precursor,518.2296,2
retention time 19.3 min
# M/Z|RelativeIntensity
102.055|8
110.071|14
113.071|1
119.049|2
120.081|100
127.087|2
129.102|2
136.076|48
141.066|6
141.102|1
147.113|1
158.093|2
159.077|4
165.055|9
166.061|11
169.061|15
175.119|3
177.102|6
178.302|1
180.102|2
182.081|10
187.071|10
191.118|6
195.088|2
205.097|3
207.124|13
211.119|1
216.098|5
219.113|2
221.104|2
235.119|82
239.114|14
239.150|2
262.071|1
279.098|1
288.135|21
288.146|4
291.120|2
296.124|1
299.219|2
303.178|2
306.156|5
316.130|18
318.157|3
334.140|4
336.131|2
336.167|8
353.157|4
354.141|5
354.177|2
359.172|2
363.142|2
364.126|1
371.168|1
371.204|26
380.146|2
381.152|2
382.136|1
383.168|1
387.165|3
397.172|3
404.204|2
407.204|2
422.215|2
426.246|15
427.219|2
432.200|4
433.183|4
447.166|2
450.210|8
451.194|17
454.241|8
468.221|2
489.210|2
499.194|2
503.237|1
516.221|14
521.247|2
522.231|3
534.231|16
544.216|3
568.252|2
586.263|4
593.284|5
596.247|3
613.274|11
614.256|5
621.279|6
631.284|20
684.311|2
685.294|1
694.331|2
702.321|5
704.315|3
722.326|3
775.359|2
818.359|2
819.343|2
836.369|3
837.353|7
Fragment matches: 102.06 -> a1, 110.07 -> imm(H), 120.08 -> imm(F), 136.08 -> imm(Y), 159.08 -> a2, 169.06 -> b2-H2O, 177.10 -> internal-GF-CO, 182.08 -> y1, 187.07 -> b2, 191.12 -> internal-FA-CO, 205.10 -> internal-GF, 207.12 -> internal-PH-CO, 211.12 -> internal-HT-CO, 216.10 -> internal-TN, 219.11 -> internal-FA, 221.10 -> internal-HT-H2O, 235.12 -> internal-PH, 239.11 -> internal-HT, 279.10 -> y2-NH3, 296.12 -> y2, 306.16 -> internal-APH, 316.13 -> b3-H2O, 318.16 -> internal-PHT-H2O, 334.14 -> b3, 336.17 -> internal-PHT, 353.16 -> internal-HTN, 380.15 -> y3-NH3, 387.17 -> b4-H2O, 397.17 -> y3, 407.20 -> internal-APHT, 450.21 -> internal-PHTN, 516.22 -> y4-H2O, 534.23 -> y4, 613.27 -> y5-H2O, 614.26 -> y5-NH3, 621.28 -> b6-H2O, 631.28 -> y5, 684.31 -> y6-H2O, 685.29 -> y6-NH3, 702.32 -> y6, 722.33 -> b7-H2O, 836.37 -> b8-H2O, 837.35 -> b8-NH3
Suggested sequence: EGFAPHTNY
Estimated probability: 99%
Modified residues: none; Calculated monoisotopic mass: 1034.4458 Da; Mass error: -1.1 ppm; Matched intensity: 69%; Termini: one end was not made by the enzyme; Order taken from the database: E1-G2

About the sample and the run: The sample is from Scylla paramamosain. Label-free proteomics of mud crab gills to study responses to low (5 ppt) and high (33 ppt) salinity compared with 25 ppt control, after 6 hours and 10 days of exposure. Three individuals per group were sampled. Digest: trypsin. Instrument: Orbitrap Fusion Lumos, HCD.